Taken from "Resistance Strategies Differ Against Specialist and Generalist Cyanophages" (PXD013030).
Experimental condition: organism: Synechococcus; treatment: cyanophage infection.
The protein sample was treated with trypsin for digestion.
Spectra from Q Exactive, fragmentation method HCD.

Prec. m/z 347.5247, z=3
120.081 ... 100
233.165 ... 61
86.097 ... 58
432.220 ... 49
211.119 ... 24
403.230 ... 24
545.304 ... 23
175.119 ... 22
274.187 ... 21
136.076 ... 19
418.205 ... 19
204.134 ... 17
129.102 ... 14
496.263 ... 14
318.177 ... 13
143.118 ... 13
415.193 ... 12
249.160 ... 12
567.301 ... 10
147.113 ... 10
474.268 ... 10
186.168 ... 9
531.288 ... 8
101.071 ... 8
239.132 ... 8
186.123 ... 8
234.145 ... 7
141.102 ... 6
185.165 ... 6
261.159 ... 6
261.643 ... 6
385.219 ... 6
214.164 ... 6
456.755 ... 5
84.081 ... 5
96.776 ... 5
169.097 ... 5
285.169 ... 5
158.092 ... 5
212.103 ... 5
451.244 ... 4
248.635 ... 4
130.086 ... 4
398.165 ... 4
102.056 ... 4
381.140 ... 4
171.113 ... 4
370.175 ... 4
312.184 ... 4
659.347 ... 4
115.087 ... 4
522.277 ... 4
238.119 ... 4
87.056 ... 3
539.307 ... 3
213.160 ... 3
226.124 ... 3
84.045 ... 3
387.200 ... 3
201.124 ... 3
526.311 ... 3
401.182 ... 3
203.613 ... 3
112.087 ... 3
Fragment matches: 84.05 [imm(E-H2O)] | 87.06 [imm(N)] | 101.07 [a1] | 102.06 [imm(E)] | 112.09 [imm(R-NH3)] | 158.09 [y1-NH3] | 175.12 [y1] | 248.64 [b4++] | 274.19 [y2] | 285.17 [b2] | 385.22 [y3-H2O] | 403.23 [y3] | 456.76 [y8++] | 474.27 [y4] | 496.26 [b4] | 539.31 [a5] | 545.30 [y5] | 567.30 [b5] | 659.35 [y6]
Sequences that fit:
#1 [Carbamidomethyl]-ARPNAAEVR 0.80
Measured neutral mass: 1039.552 Da